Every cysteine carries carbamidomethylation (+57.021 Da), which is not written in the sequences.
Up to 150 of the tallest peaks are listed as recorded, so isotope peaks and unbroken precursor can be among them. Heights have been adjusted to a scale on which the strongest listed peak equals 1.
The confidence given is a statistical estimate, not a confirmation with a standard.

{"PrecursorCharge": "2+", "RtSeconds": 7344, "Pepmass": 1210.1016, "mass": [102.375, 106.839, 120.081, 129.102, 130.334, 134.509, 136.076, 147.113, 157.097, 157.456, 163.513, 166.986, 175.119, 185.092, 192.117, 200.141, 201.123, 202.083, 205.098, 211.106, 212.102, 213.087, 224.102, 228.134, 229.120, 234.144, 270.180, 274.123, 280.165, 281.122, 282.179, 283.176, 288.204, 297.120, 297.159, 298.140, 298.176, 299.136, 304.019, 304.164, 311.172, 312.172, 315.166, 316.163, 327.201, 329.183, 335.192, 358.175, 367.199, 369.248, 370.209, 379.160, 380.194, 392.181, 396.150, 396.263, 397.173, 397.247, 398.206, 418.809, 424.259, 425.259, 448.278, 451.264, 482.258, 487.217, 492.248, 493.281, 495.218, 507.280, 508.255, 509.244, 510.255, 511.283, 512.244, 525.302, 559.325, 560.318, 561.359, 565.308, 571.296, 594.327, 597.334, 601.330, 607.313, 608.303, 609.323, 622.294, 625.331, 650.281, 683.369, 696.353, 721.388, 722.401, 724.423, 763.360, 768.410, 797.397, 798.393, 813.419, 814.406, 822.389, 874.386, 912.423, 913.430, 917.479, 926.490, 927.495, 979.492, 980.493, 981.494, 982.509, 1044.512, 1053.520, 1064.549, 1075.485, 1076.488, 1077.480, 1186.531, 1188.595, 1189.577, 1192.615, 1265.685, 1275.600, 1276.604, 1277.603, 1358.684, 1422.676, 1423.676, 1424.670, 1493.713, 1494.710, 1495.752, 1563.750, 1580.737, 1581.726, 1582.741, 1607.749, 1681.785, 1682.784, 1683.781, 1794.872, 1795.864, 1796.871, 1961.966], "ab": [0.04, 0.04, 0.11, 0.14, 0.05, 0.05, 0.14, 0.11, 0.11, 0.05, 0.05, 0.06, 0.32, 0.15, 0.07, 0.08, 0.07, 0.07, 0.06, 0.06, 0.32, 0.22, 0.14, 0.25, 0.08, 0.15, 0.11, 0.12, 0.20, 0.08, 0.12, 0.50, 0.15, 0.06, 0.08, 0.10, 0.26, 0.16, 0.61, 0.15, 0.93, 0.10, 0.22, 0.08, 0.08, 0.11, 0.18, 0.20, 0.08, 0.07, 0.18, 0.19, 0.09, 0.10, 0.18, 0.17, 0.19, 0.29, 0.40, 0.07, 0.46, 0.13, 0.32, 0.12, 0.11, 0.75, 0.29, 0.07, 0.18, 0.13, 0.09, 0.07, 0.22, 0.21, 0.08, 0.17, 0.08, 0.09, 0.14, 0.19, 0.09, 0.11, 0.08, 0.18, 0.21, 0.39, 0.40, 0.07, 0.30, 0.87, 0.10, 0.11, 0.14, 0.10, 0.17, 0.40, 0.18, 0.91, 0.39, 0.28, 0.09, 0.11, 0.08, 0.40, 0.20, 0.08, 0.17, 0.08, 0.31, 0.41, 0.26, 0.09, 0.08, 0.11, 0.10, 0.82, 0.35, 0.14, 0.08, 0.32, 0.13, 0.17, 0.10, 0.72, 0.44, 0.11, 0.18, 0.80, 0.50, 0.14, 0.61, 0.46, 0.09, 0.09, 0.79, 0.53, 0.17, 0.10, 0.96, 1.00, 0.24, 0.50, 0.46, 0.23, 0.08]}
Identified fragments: 175.12 -> y1 +R | 288.20 -> y2 +I | 451.26 -> y3 +Y | 565.31 -> y4 +N | 696.35 -> y5 +M | 797.40 -> y6 +T | 912.42 -> y7 +D | 1075.49 -> y8 +Y | 1275.60 -> y10 +SI | 1422.68 -> y11 +F | 1493.71 -> y12 +A | 1580.74 -> y13 +S | 1681.79 -> y14 +T | 1794.87 -> y15 +I | 228.13 -> b2 +IN | 315.17 -> b3 +S | 625.33 -> b7 | 926.49 -> b10 +ITS | 1044.51 -> y19-NH3++ | 211.11 -> b2-NH3 | 297.16 -> b3-H2O | 298.14 -> b3-NH3 | 508.26 -> b6-H2O | 607.31 -> b7-H2O | 608.30 -> b7-NH3 | 721.39 -> b8-NH3 | 980.49 -> b11-NH3 | 200.14 -> a2 | 597.33 -> a7 | 129.10 -> internal-GV-CO | 157.10 -> internal-GV | 185.09 -> internal-SP | 201.12 -> internal-SI | 202.08 -> internal-NS | 212.10 -> internal-PGG | 270.18 -> internal-GVI | 281.12 -> internal-NSP-H2O | 299.14 -> internal-NSP | 311.17 -> internal-PGGV | 327.20 -> internal-GGVI | 392.18 -> internal-IYD | 424.26 -> internal-PGGVI | 525.30 -> internal-PGGVIT | 120.08 -> immonium F | 136.08 -> immonium Y | 312.17 -> internal-PGGV isotope | 425.26 -> internal-PGGVI isotope | 913.43 -> y7 isotope | 927.50 -> b10 isotope | 981.49 -> b11-NH3 isotope | 1076.49 -> y8 isotope | 1276.60 -> y10 isotope | 1277.60 -> y10 2nd isotope | 1423.68 -> y11 isotope | 1424.67 -> y11 2nd isotope | 1494.71 -> y12 isotope | 1682.78 -> y14 isotope | 1683.78 -> y14 2nd isotope | 1795.86 -> y15 isotope | 1796.87 -> y15 2nd isotope
Proposed peptide: INSPGGVITSAFSIYDTMNYIR (almost certain, 99%)
Modified residues: none
Chemical formula: C108H167N27O34S
Theoretical neutral mass: 2418.1889 Da
Error: -0.1 ppm
Intensity explained: 55%
Bonds covered: 16 of 21
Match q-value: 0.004
Observed mass: 2418.189 Da
Order not shown by the fragments: I1-N2, P4-V7, S13-I14

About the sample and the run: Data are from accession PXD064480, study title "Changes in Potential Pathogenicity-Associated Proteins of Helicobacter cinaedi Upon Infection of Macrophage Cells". The sample is from Helicobacter cinaedi CCUG 18818 = ATCC BAA-847. Proteome of Helicobacter cinaedi strain BAA-847 was profiled under standard culture conditions and after 24 h infection of M1-type macrophages derived from donor blood, to find proteins linked to pathogenicity and foam cell formation. Experimental condition: strain: ATCC BAA-847. Protein cleavage by trypsin. Instrument used: Q Exactive HF.